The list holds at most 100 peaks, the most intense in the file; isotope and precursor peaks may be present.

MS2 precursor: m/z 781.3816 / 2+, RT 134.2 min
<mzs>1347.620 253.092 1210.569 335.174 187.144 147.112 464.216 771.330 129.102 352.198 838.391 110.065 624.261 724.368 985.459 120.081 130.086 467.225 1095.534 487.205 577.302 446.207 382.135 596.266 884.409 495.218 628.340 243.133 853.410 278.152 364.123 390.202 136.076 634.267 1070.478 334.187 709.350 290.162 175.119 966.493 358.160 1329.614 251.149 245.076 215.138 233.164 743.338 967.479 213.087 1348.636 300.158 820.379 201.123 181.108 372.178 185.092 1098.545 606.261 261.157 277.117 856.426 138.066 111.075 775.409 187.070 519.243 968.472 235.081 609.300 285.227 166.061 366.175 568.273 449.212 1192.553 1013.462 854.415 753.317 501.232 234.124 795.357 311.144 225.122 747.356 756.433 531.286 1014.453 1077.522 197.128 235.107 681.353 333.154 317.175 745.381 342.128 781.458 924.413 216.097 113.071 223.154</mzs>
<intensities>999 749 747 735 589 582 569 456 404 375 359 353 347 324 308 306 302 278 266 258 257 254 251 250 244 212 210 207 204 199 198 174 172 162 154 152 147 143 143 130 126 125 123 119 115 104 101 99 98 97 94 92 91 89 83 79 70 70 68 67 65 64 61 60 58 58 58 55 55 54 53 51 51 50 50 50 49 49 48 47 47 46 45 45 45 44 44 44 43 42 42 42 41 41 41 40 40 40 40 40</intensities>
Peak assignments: [(147.112, "y1 +K"), (278.152, "y2 +M"), (335.174, "y3 +G"), (464.216, "y4 +E"), (577.302, "y5 +I"), (724.368, "y6 +F"), (853.410, "y7 +E"), (966.493, "y8 +L"), (1095.534, "y9 +E"), (1210.569, "y10 +D"), (1347.620, "y11 +H"), (215.138, "b2 +TL"), (352.198, "b3 +H"), (467.225, "b4 +D"), (596.266, "b5 +E"), (709.350, "b6 +L"), (838.391, "b7 +E"), (985.459, "b8 +F"), (1098.545, "b9 +I"), (129.102, "y1-H2O"), (130.086, "y1-NH3"), (446.207, "y4-H2O"), (1077.522, "y9-H2O"), (1192.553, "y10-H2O"), (1329.614, "y11-H2O"), (197.128, "b2-H2O"), (334.187, "b3-H2O"), (449.212, "b4-H2O"), (820.379, "b7-H2O"), (187.144, "a2"), (568.273, "a5"), (681.353, "a6"), (187.070, "int(EG)"), (223.154, "int(LH-CO)"), (225.122, "int(EL-H2O)"), (233.164, "int(FI-CO)"), (243.133, "int(EL)"), (245.076, "int(DE)"), (251.149, "int(LH)"), (253.092, "int(HD)"), (261.157, "int(FI)"), (277.117, "int(EF)"), (358.160, "int(DEL)"), (364.123, "int(HDE-H2O)"), (366.175, "int(LHD)"), (372.178, "int(ELE)"), (382.135, "int(HDE)"), (390.202, "int(LEF)"), (487.205, "int(DELE)"), (495.218, "int(LHDE)"), (519.243, "int(ELEF)"), (120.081, "Imm-F"), (854.415, "y7 13C")]
Interpretation: TLHDELEFIEGMK [secure]
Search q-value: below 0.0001

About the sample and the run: The sample was sourced from Schistosoma mansoni. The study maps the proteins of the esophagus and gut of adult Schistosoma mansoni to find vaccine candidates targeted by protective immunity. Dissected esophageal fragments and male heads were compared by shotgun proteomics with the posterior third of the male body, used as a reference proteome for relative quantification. The sample: material: male head; time: adult, 45 days after mouse infection; sex: male. The proteins had been digested by trypsin.